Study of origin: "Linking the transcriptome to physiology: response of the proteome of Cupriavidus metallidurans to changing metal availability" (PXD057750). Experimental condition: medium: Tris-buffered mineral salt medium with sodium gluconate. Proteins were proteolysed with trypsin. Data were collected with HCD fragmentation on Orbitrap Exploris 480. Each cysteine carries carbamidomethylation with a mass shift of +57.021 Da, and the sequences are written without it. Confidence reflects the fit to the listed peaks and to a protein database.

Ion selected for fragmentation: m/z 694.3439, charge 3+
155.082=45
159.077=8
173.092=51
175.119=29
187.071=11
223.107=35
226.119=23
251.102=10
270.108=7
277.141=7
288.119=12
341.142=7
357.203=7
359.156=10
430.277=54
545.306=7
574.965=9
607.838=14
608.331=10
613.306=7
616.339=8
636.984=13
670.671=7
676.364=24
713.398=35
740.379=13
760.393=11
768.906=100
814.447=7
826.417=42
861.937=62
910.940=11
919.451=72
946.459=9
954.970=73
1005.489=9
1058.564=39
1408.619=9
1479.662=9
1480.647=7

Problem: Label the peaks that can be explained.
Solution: 175.12 -> y1 | 430.28 -> y4 | 545.31 -> y5 | 616.34 -> y6 | 713.40 -> y7 | 357.20 -> y7^2 | 814.45 -> y8 | 1058.56 -> y10 | 607.84 -> y11^2 | 676.36 -> y12^2 | 768.91 -> y14^2 | 826.42 -> y15^2 | 861.94 -> y16^2 | 919.45 -> y17^2 | 613.31 -> y17^3 | 954.97 -> y18^2 | 636.98 -> y18^3 | 1005.49 -> y19^2 | 173.09 -> b2 | 359.16 -> b4 | 760.39 -> y14-NH3^2 | 910.94 -> y17-NH3^2 | 946.46 -> y18-NH3^2 | 155.08 -> b2-H2O | 226.12 -> b3-H2O | 341.14 -> b4-H2O | 159.08 -> int. AD-CO | 187.07 -> int. AD | 270.11 -> int. TAD-H2O | 288.12 -> int. TAD

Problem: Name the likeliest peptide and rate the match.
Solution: ATADADGQHRPFTPADALAR
Chance of being right: 99%